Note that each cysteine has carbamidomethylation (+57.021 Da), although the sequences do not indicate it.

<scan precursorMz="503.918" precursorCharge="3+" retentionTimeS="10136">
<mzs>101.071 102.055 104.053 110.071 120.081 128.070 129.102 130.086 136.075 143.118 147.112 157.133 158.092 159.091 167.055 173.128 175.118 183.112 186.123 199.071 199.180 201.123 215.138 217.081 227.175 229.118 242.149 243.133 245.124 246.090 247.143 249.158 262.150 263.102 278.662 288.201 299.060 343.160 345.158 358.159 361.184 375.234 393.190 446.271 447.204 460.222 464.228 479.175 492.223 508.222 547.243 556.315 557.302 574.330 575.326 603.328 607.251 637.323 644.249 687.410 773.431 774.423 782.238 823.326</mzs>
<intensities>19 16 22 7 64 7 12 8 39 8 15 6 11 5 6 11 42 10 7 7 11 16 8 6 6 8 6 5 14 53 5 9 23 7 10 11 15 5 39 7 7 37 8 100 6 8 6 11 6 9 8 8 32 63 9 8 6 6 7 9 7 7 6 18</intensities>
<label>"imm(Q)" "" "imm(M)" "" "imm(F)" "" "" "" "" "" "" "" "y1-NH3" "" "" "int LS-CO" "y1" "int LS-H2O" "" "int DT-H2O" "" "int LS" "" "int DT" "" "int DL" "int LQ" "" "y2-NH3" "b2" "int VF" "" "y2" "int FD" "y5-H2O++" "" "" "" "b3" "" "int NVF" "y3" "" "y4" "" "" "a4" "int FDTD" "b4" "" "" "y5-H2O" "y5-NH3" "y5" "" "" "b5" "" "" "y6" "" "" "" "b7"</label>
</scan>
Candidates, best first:
  MNVFDTDLQALSR (very high, 99%)
Modified residues: none; Backbone bonds with an ion: 10 of 12; Protein match: Sarcoplasmic/endoplasmic reticulum calcium ATPase 3 (ATP2A3, Q93084); Taxon: Homo sapiens; Neutral mass: 1508.732 Da; Stretches of unproven order: M1-N2, T6-D7

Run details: The specimen is from Homo sapiens. Protease for the digest: trypsin. Fragmented using HCD.